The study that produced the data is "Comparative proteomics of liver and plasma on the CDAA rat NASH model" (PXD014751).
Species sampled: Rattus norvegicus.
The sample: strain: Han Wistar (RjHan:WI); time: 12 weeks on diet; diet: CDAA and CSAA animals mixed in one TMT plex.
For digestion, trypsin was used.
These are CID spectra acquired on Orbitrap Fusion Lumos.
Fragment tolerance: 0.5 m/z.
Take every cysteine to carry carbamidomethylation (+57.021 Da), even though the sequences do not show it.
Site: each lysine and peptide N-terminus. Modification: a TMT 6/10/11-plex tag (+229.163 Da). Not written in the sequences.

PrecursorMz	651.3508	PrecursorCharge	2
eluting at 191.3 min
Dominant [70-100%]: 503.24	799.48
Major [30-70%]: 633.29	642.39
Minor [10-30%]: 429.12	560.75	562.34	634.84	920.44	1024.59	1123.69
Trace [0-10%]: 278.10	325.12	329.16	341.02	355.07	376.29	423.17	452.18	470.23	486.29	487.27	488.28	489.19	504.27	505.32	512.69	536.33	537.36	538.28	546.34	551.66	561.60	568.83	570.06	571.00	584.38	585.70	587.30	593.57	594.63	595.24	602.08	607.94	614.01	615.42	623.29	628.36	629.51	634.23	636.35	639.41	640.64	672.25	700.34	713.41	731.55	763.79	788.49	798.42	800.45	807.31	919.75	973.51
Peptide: VELEVPQVC 0.99
Theoretical neutral mass: 1300.6900 Da
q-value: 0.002
Observed mass: 1300.687 Da
Residues the ladder does not order: E2-E4, P6-Q7
Peak identities: b5 (799.48), y4 (503.24), precursor-H2O^2 (642.39), b8 (1123.69), b7 (1024.59), y8 (973.51), b4 (700.34), y2 (278.10), b5 isotope (800.45), y4 isotope (504.27), b1 (329.16), y6-H2O (713.41), y4-NH3 (486.29)